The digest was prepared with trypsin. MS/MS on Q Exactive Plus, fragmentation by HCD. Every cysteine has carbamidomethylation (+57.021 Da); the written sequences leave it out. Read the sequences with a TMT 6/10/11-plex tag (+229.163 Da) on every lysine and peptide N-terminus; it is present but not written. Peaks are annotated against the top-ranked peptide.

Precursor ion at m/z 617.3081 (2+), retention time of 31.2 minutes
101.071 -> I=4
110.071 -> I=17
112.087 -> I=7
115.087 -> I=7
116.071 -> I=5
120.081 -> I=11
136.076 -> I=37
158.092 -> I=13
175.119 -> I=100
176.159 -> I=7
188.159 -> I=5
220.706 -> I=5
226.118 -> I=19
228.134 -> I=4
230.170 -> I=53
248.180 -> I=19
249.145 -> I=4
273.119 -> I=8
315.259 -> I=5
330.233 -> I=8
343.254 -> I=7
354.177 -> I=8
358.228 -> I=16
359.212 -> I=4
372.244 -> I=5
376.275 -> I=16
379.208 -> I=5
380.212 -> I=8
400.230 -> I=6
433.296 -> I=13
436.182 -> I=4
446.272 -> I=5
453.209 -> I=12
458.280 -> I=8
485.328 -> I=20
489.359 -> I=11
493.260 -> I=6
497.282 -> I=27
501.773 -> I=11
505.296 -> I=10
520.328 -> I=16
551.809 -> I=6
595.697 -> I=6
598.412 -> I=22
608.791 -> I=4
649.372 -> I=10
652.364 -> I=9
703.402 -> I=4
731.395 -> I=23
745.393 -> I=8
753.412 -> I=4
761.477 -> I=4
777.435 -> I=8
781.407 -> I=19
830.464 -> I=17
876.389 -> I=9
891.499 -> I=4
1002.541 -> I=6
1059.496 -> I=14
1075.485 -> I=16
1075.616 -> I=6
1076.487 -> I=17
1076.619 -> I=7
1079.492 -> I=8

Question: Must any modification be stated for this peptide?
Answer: None to report.

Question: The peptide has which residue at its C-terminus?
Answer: Arginine [R].

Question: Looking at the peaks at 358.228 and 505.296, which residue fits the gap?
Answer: The spacing of 147.068 matches phenylalanine (F), whose residue mass is 147.068.

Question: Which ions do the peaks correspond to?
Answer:
mz,ion
175.119,y1
453.209,y3
876.389,y6
358.228,b1
505.296,b2
652.364,b3
781.407,b4
1059.496,b6
158.092,y1-NH3
273.119,y2-NH3
436.182,y3-NH3
330.233,a1
753.412,a4
608.791,precursor-NH3^2+
101.071,imm Q
112.087,imm R-NH3
120.081,imm F
136.076,imm Y
230.170,cleaved tag

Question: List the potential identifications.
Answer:
1) QFFEYDR [confident, 98%]

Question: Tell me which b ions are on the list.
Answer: b1, b2, b3, b4 and b6.

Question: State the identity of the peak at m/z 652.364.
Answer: m/z 652.364 corresponds to b3, i.e. the first 3 residues (QFF), charge 1+.

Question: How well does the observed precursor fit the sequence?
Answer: The error is -1.0 ppm, given a calculated m/z of 617.3087.

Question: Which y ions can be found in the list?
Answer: y1, y3 and y6.